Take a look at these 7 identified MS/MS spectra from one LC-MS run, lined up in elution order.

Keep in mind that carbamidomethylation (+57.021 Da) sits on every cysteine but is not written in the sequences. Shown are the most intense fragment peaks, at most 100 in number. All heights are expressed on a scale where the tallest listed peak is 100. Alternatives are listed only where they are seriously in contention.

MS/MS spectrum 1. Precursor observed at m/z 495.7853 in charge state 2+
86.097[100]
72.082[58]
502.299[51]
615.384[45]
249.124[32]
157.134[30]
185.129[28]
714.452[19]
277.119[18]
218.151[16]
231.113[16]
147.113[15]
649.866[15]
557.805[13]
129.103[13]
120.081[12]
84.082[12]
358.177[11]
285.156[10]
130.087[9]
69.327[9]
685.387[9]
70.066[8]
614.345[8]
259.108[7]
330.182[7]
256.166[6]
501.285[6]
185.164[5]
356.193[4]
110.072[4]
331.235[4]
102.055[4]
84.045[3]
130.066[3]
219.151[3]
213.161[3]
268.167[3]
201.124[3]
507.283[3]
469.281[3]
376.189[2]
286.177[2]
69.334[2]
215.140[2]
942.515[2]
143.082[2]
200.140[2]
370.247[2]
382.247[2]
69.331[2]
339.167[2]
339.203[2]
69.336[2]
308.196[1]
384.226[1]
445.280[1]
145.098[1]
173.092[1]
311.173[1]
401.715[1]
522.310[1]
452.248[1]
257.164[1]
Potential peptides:
#1 EFVLGNLAK | 99%
PTMs: none | Intensity explained: 79% | Neutral mass: 989.556 Da
Annotated peaks: [(147.11, "y1"), (218.15, "y2"), (331.24, "y3"), (445.28, "y4"), (502.30, "y5"), (615.38, "y6"), (308.20, "y6^2"), (714.45, "y7"), (277.12, "b2"), (376.19, "b3"), (129.10, "y1-H2O"), (130.09, "y1-NH3"), (200.14, "y2-H2O"), (201.12, "y2-NH3"), (259.11, "b2-H2O"), (358.18, "b3-H2O"), (102.06, "a1"), (249.12, "a2"), (157.13, "int(LA-CO)"), (185.13, "int(LA)"), (185.16, "int(VL-CO)"), (213.16, "int(VL)"), (285.16, "int(LGN)"), (356.19, "int(GNLA)"), (384.23, "int(VLGN)"), (72.08, "imm. V"), (84.05, "imm. E-H2O"), (84.08, "imm. K-NH3"), (86.10, "imm. L/I"), (120.08, "imm. F"), (219.15, "y2 M+1")]

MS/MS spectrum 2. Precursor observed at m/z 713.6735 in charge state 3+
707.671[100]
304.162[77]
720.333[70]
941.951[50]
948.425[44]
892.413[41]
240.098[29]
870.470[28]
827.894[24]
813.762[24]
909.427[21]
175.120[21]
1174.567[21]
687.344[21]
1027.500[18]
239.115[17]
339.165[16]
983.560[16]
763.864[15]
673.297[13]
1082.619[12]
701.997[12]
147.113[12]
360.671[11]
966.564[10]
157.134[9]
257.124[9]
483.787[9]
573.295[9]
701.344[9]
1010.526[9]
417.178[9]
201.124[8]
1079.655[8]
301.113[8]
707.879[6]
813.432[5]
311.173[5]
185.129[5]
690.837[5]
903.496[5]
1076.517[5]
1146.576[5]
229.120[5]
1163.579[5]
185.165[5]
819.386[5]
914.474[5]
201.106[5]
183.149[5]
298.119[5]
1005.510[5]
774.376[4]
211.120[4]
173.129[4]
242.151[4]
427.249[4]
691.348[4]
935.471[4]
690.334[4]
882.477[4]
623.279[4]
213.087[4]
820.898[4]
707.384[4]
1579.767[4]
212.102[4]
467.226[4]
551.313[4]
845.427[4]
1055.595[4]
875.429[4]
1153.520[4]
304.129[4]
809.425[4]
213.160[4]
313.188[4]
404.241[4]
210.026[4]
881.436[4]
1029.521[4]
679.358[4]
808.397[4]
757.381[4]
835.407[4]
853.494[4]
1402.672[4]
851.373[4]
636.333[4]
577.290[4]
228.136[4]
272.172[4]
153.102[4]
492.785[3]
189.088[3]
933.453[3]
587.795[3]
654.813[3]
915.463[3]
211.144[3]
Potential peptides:
#1 QQVEQFARGFPMPGFDER | 99%
PTMs: none | Intensity explained: 60% | Neutral mass: 2137.999 Da
Annotated peaks: [(175.12, "y1"), (304.16, "y2"), (623.28, "y5"), (720.33, "y6"), (360.67, "y6^2"), (851.37, "y7"), (948.43, "y8"), (654.81, "y11^2"), (690.33, "y12^2"), (763.86, "y13^2"), (827.89, "y14^2"), (892.41, "y15^2"), (941.95, "y16^2"), (257.12, "b2"), (819.39, "y14-NH3^2"), (239.12, "b2-H2O"), (240.10, "b2-NH3"), (339.17, "b3-NH3"), (467.23, "b4-H2O"), (1027.50, "b9-NH3"), (1174.57, "b10-NH3"), (1402.67, "b12-NH3"), (701.34, "b12-H2O^2"), (909.43, "b16-H2O^2"), (707.67, "precursor-H2O^3"), (201.12, "int(VE-CO)"), (228.14, "int(QV)"), (229.12, "int(VE)"), (417.18, "int(PGFD)"), (690.84, "y12^2 M+1")]

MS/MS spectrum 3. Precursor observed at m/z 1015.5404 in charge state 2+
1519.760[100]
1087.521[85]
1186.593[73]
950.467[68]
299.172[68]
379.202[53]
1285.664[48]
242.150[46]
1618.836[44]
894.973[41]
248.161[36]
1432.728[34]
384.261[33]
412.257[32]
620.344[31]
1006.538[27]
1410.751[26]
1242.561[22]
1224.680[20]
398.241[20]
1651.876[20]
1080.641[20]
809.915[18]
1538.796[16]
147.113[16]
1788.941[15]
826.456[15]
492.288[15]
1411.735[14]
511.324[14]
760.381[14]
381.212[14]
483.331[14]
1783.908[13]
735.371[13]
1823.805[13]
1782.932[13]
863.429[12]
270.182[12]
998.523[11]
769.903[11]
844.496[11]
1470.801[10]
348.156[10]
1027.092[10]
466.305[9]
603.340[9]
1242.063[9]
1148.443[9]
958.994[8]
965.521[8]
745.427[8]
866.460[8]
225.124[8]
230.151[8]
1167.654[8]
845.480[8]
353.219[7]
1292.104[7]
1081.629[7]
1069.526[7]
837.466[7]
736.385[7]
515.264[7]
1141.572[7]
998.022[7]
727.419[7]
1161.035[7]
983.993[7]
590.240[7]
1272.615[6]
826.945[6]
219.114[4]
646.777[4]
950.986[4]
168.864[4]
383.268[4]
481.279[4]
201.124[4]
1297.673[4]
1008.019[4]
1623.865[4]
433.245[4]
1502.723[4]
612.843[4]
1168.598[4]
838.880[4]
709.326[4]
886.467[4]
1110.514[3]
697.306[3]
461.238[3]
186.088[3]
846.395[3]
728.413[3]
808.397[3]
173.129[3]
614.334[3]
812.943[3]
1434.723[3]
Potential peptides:
#1 LQGLVSFVVHSQDQIMTK | 99%
PTMs: none | Intensity explained: 75% | Neutral mass: 2029.066 Da
Annotated peaks: [(147.11, "y1"), (248.16, "y2"), (379.20, "y3"), (492.29, "y4"), (620.34, "y5"), (735.37, "y6"), (863.43, "y7"), (950.47, "y8"), (1087.52, "y9"), (1186.59, "y10"), (1285.66, "y11"), (1432.73, "y12"), (1519.76, "y13"), (760.38, "y13^2"), (1618.84, "y14"), (809.92, "y14^2"), (866.46, "y15^2"), (1788.94, "y16"), (894.97, "y16^2"), (958.99, "y17^2"), (242.15, "b2"), (299.17, "b3"), (412.26, "b4"), (511.32, "b5"), (745.43, "b7"), (844.50, "b8"), (1167.65, "b11"), (1410.75, "b13"), (1538.80, "b14"), (769.90, "b14^2"), (1651.88, "b15"), (826.46, "b15^2"), (1782.93, "b16"), (230.15, "y2-H2O"), (846.40, "y7-NH3"), (1069.53, "y9-H2O"), (1502.72, "y13-NH3"), (886.47, "y16-NH3^2"), (225.12, "b2-NH3"), (727.42, "b7-H2O"), (384.26, "a4"), (483.33, "a5"), (1006.54, "precursor-H2O^2"), (186.09, "int(QG)"), (270.18, "int(GLV)"), (398.24, "int(QGLV)"), (433.25, "int(VSFV)")]

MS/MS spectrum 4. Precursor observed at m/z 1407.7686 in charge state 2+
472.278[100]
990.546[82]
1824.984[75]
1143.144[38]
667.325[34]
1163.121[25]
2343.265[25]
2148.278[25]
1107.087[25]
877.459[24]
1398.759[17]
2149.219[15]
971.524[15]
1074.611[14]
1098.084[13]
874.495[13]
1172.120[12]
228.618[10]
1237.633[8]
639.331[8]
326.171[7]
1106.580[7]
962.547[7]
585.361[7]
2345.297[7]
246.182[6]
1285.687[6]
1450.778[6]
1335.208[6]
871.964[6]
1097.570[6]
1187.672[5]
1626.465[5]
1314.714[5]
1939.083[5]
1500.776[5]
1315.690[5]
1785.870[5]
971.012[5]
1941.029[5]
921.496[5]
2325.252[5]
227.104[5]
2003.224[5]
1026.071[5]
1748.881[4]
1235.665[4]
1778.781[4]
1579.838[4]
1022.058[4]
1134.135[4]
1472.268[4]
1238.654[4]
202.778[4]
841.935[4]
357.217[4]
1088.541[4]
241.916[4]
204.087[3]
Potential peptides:
#1 MIGLDHPLIPVQHQYVVTSTIPEVK | 99%
PTMs: none | Intensity explained: 77% | Neutral mass: 2813.523 Da
Annotated peaks: [(246.18, "y2"), (472.28, "y4"), (585.36, "y5"), (874.50, "y8"), (1235.67, "y11"), (1500.78, "y13"), (1824.98, "y16"), (1026.07, "y18^2"), (1074.61, "y19^2"), (1143.14, "y20^2"), (1285.69, "y23^2"), (667.33, "b6"), (877.46, "b8"), (990.55, "b9"), (1314.71, "b12"), (1579.84, "b14"), (871.96, "b15^2"), (921.50, "b16^2"), (1941.03, "b17"), (971.01, "b17^2"), (2343.27, "b21"), (1172.12, "b21^2"), (357.22, "y3-H2O"), (1134.14, "y20-H2O^2"), (1106.58, "b20-H2O^2"), (1107.09, "b20-NH3^2"), (2325.25, "b21-H2O"), (1163.12, "b21-H2O^2"), (639.33, "a6"), (962.55, "a9"), (1398.76, "precursor-H2O^2"), (227.10, "int(PE)"), (326.17, "int(PEV)")]

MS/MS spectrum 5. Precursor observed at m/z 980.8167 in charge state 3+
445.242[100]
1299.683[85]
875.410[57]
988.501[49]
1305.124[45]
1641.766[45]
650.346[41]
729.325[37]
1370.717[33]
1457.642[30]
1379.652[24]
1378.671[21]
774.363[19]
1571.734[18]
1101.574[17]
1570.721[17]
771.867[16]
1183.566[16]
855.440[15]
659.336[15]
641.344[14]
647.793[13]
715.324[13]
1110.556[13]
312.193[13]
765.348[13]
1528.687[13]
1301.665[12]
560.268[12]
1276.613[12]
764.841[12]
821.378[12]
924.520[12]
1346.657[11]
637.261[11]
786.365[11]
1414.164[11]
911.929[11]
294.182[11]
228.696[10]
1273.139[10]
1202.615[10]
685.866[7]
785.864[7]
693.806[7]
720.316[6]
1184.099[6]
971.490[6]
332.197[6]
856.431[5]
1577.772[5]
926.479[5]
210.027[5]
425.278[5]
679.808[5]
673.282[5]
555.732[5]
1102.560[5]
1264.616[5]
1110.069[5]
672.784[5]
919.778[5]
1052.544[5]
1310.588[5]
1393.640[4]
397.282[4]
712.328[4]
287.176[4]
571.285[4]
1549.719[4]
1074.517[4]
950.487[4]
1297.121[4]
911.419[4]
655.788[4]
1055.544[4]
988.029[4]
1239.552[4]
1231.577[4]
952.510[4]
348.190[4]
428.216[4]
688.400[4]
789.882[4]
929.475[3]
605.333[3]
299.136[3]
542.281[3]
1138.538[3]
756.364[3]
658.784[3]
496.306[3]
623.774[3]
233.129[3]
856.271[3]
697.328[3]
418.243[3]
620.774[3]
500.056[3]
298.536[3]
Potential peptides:
#1 IAFGGEM(ox)DEATRYLAPTILTDVDPNSK | 99%
PTMs: oxidation on M7 | Intensity explained: 71% | Neutral mass: 2939.428 Da
Annotated peaks: [(348.19, "y3"), (445.24, "y4"), (560.27, "y5"), (659.34, "y6"), (774.36, "y7"), (875.41, "y8"), (988.50, "y9"), (1101.57, "y10"), (1202.62, "y11"), (1299.68, "y12"), (650.35, "y12^2"), (1370.72, "y13"), (685.87, "y13^2"), (952.51, "y17^2"), (988.03, "y18^2"), (1052.54, "y19^2"), (1110.07, "y20^2"), (1183.57, "y21^2"), (1276.61, "y23^2"), (1305.12, "y24^2"), (1378.67, "y25^2"), (1414.16, "y26^2"), (332.20, "b3"), (647.79, "b12^2"), (1457.64, "b13"), (729.33, "b13^2"), (1570.72, "b14"), (785.86, "b14^2"), (1641.77, "b15"), (821.38, "b15^2"), (1297.12, "b24^2"), (428.22, "y4-NH3"), (756.36, "y7-H2O"), (542.28, "y10-H2O^2"), (641.34, "y12-H2O^2"), (1346.66, "y25-CH4SO^2"), (1393.64, "b13-CH4SO"), (720.32, "b13-H2O^2"), (911.42, "b17-H2O^2"), (911.93, "b17-NH3^2"), (294.18, "int(PTI-H2O)"), (299.14, "int(PNS)"), (312.19, "int(PTI)"), (425.28, "int(PTIL)"), (786.37, "b14^2 M+1"), (1571.73, "b14 M+1")]

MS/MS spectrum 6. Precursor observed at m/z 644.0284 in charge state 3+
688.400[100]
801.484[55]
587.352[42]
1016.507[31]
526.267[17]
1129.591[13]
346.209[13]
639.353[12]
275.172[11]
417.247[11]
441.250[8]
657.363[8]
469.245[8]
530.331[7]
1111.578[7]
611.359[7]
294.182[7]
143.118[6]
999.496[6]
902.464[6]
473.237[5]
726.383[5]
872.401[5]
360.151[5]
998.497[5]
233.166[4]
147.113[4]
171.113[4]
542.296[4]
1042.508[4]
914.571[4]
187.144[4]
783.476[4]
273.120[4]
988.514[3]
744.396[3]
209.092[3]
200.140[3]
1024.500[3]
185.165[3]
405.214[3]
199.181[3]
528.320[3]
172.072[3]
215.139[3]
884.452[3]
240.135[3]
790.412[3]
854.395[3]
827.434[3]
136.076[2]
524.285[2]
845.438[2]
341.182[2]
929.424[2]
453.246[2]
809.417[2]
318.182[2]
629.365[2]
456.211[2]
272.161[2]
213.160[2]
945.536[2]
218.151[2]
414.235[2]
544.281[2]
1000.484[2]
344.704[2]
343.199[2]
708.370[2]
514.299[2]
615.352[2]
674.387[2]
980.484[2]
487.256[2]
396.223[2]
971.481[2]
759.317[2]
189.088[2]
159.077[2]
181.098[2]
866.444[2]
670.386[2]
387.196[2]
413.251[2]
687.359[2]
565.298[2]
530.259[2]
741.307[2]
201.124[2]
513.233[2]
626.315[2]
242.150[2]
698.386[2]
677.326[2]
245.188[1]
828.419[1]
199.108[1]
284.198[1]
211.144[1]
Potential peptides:
#1 EPLFGISTGNIITGLAAGAK | 99%
PTMs: none | Intensity explained: 80% | Neutral mass: 1929.063 Da
Annotated peaks: [(147.11, "y1"), (218.15, "y2"), (275.17, "y3"), (346.21, "y4"), (417.25, "y5"), (530.33, "y6"), (587.35, "y7"), (294.18, "y7^2"), (688.40, "y8"), (344.70, "y8^2"), (801.48, "y9"), (914.57, "y10"), (487.26, "b4"), (544.28, "b5"), (657.36, "b6"), (744.40, "b7"), (845.44, "b8"), (902.46, "b9"), (1016.51, "b10"), (1129.59, "b11"), (200.14, "y2-H2O"), (201.12, "y2-NH3"), (670.39, "y8-H2O"), (783.48, "y9-H2O"), (209.09, "b2-H2O"), (469.25, "b4-H2O"), (526.27, "b5-H2O"), (639.35, "b6-H2O"), (726.38, "b7-H2O"), (827.43, "b8-H2O"), (884.45, "b9-H2O"), (998.50, "b10-H2O"), (1111.58, "b11-H2O"), (199.11, "a2"), (629.37, "a6"), (988.51, "a10"), (143.12, "int(GI-CO)"), (159.08, "int(TG)"), (171.11, "int(GI)"), (172.07, "int(GN)"), (187.14, "int(IT-CO)"), (189.09, "int(ST)"), (211.14, "int(PL)"), (215.14, "int(IT)"), (242.15, "int(GLA)"), (272.16, "int(ITG)"), (273.12, "int(TGN)"), (318.18, "int(LFG)"), (343.20, "int(TGLA)"), (360.15, "int(STGN)"), (405.21, "int(FGIS)"), (528.32, "int(PLFGI)"), (615.35, "int(PLFGIS)"), (999.50, "b10-H2O M+1")]

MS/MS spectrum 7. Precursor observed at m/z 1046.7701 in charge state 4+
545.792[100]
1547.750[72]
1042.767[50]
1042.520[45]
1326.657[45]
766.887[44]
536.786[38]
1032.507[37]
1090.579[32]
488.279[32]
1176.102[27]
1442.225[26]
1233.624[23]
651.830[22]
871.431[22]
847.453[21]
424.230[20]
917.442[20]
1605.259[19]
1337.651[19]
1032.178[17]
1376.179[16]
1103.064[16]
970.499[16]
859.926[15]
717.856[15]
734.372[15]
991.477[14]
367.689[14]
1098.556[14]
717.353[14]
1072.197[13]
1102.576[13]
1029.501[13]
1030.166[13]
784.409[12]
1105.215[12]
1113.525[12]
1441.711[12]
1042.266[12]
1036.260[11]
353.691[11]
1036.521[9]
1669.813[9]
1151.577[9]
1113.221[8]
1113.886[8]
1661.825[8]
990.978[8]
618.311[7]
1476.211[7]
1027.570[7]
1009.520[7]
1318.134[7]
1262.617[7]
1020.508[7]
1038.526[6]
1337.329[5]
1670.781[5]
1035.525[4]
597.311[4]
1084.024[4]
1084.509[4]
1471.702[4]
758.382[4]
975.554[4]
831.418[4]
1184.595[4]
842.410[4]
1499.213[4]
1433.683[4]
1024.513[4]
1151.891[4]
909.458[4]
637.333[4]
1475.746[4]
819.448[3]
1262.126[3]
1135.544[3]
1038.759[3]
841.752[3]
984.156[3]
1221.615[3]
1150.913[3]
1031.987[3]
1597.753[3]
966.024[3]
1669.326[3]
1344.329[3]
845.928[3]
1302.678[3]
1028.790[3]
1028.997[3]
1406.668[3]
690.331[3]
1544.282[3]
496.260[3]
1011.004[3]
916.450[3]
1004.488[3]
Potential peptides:
#1 RNPQTHLKDPDMVWDFWSLRPESLHQVSFLFSDR | 99%
PTMs: none | Intensity explained: 80% | Neutral mass: 4183.051 Da
Annotated peaks: [(637.33, "y5"), (784.41, "y6"), (871.43, "y7"), (970.50, "y8"), (1098.56, "y9"), (618.31, "y10^2"), (1661.83, "y14"), (831.42, "y14^2"), (909.46, "y15^2"), (966.02, "y16^2"), (1009.52, "y17^2"), (1102.58, "y18^2"), (1176.10, "y19^2"), (1233.62, "y20^2"), (1326.66, "y21^2"), (1376.18, "y22^2"), (1441.71, "y23^2"), (1499.21, "y24^2"), (1547.75, "y25^2"), (1032.18, "y25^3"), (1605.26, "y26^2"), (1669.33, "y27^2"), (1113.22, "y27^3"), (1150.91, "y28^3"), (496.26, "b4"), (597.31, "b5"), (734.37, "b6"), (367.69, "b6^2"), (847.45, "b7"), (424.23, "b7^2"), (975.55, "b8"), (488.28, "b8^2"), (1090.58, "b9"), (545.79, "b9^2"), (1302.68, "b11"), (651.83, "b11^2"), (1433.68, "b12"), (717.35, "b12^2"), (766.89, "b13^2"), (859.93, "b14^2"), (917.44, "b15^2"), (990.98, "b16^2"), (1084.02, "b17^2"), (1262.13, "b20^2"), (841.75, "b20^3"), (1029.50, "b25^3"), (1072.20, "b26^3"), (1105.22, "b27^3"), (1337.33, "b33^3"), (1318.13, "y21-NH3^2"), (536.79, "b9-H2O^2"), (758.38, "b13-NH3^2"), (1042.27, "precursor-H2O^4"), (1042.52, "precursor-NH3^4"), (717.86, "b12^2 M+1"), (991.48, "b16^2 M+1"), (1032.51, "y25^3 M+1"), (1042.77, "precursor-NH3^4 M+1"), (1262.62, "b20^2 M+1")]

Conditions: Biological source: Mus musculus. Recorded for this sample: material: primary hepatocytes; genotype: liver-specific Cluh knockout. The sample was digested using trypsin. Fragmentation was carried out by HCD, with Q Exactive as the instrument.